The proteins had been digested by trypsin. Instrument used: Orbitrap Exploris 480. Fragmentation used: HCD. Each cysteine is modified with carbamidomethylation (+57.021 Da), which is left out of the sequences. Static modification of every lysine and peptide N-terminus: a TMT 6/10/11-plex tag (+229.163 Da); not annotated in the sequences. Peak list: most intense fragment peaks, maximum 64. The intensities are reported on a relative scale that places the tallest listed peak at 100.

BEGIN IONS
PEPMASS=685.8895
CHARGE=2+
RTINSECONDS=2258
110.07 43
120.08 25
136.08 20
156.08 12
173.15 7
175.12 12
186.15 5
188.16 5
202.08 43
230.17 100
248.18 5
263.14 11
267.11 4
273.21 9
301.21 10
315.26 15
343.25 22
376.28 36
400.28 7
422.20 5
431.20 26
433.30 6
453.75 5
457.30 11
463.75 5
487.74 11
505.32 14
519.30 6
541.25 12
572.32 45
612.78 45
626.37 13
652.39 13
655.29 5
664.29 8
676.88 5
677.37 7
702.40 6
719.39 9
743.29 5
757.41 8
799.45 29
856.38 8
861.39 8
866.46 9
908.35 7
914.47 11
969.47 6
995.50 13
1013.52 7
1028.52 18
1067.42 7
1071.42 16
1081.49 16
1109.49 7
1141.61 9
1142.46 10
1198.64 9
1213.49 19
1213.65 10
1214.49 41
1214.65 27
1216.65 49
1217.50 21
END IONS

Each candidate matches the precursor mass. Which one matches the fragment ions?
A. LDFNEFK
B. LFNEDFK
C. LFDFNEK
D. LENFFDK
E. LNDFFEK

Candidate E: LNDFFEK.

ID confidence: 99%
Assigned peaks: 376.28 (y1 +K); 505.32 (y2 +E); 652.39 (y3 +F); 799.45 (y4 +F); 1028.52 (y6 +ND); 343.25 (b1 +L); 457.30 (b2 +N); 572.32 (b3 +D); 719.39 (b4 +F); 866.46 (b5 +F); 995.50 (b6 +E); 315.26 (a1); 676.88 (prec-H2O++); 677.37 (prec-NH3++); 120.08 (Imm-F); 230.17 (cleaved tag)